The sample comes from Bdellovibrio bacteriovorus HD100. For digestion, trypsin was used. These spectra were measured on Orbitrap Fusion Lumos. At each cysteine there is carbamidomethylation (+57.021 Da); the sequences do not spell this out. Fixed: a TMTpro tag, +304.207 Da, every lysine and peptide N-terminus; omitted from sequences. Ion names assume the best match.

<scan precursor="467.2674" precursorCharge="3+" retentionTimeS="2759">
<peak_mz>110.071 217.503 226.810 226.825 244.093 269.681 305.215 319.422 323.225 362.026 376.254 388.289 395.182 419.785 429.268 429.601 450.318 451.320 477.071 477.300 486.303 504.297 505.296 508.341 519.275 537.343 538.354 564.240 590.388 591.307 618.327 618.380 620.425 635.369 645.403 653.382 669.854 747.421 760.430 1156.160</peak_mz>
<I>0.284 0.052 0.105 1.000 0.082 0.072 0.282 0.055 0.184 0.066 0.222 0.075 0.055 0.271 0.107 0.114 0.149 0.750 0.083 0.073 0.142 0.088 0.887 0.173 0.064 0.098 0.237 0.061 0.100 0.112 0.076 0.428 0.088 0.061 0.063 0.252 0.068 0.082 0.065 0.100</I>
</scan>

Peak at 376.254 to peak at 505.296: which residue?
Delta = 129.042; match: glutamate (E) (residue mass 129.043).

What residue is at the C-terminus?
K, that is, lysine.

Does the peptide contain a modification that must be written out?
None to report.

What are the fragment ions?
451.320  y1
538.354  y2
269.681  y2^2
653.382  y3
376.254  b1
505.296  b2
618.380  b3
747.421  b4
635.369  y3-H2O
477.300  a2
590.388  a3
305.215  whole tag

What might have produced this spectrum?
AELEDSK 0.99